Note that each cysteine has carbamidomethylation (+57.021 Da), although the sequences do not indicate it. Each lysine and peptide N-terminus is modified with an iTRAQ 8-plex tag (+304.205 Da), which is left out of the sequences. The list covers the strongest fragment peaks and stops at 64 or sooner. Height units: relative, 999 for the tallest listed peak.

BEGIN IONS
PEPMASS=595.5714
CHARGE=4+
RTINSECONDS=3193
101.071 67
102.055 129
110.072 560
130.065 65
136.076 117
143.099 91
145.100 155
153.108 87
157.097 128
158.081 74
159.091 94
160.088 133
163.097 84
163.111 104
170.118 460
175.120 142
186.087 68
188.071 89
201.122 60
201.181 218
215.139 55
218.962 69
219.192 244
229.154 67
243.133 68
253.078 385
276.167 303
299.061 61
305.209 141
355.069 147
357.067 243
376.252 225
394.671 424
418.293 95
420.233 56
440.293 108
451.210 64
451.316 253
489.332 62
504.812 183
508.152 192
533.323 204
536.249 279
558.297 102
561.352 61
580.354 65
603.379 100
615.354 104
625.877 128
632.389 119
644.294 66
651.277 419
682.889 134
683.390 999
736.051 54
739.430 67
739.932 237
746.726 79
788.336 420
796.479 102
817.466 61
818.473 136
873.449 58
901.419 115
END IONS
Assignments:
mz,ion
175.120,y1 +R
276.167,y2 +T
536.249,y4 +ME
651.277,y5 +D
788.336,y6 +H
394.671,y6²⁺
901.419,y7 +L
451.210,y7²⁺
504.812,b3²⁺ +KQE(+14.02)
561.352,b4²⁺ +L
625.877,b5²⁺ +E
683.390,b6²⁺ +D
739.932,b7²⁺ +I
796.479,b8²⁺ +L
615.354,b10³⁺ +HD
215.139,internal LE-CO
243.133,internal LE
101.071,imm. Q
102.055,imm. E
110.072,imm. H
First choice: KQE(+14.02)LEDILHDMETR [0.80]

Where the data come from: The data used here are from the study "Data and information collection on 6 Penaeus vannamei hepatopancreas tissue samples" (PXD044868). In terms of species, the sample is from Penaeus vannamei. Sample conditions: material: hepatopancreas; treatment: white spot syndrome virus infection; time: 12 h post infection. Proteolytic enzyme: trypsin. Instrument | Q Exactive HF.